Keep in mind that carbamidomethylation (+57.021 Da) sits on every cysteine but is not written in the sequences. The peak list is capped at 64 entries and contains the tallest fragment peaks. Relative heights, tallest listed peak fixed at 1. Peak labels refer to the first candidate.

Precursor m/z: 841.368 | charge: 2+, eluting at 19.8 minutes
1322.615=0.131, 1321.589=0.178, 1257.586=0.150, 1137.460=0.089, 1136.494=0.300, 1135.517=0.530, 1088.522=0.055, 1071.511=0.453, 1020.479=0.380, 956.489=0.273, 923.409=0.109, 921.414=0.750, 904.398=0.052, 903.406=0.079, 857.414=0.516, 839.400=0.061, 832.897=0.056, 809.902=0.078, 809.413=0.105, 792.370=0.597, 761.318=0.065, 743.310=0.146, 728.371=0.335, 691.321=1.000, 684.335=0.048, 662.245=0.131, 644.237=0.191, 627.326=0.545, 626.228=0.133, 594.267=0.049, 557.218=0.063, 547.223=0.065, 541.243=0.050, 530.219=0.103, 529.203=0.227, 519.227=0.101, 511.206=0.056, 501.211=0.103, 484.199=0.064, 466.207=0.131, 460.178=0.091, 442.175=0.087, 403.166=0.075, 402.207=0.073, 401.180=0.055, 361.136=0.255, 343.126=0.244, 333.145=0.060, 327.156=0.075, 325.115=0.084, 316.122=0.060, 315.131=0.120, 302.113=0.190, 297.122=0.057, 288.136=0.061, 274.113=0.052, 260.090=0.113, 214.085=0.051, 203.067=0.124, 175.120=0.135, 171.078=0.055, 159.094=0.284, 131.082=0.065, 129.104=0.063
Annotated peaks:
175.120 → y1
466.207 → y4
594.267 → y5
691.321 → y6
792.370 → y7
921.414 → y8
1020.479 → y9
1135.517 → y10
1321.589 → y11
203.067 → b2
260.090 → b3
361.136 → b4
547.223 → b5
662.245 → b6
761.318 → b7
627.326 → y6-64
728.371 → y7-64
857.414 → y8-64
903.406 → y8-18
904.398 → y8-17
956.489 → y9-64
1071.511 → y10-64
1257.586 → y11-64
343.126 → b4-18
529.203 → b5-18
644.237 → b6-18
743.310 → b7-18
333.145 → a4
288.136 → internal-TW
302.113 → internal-WD
401.180 → internal-WDV
403.166 → internal-TWD
159.094 → immonium W
Likeliest peptide: SDGTWDVETPQGSM[Oxidation]R, probability 0.99
Chemical formula: C68H104N20O28S
Calculated mass: 1680.7050 Da
Intensity explained: 76%
Backbone bonds with an ion: 11 of 14
Protein match: Dimethylglycine dehydrogenase, mitochondrial (DMGDH, Q9UI17)
Protein's organism: Homo sapiens
Observed mass: 1680.721 Da
Order taken from the database: S1-D2, G12-M14

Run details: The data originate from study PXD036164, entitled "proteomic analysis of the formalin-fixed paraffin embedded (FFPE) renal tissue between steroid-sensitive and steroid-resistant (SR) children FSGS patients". The sample is from Homo sapiens. The sample: material: kidney biopsy, formalin-fixed paraffin-embedded; clinical group: focal segmental glomerulosclerosis (children). Digested with trypsin. Acquisition: HCD on Q Exactive HF.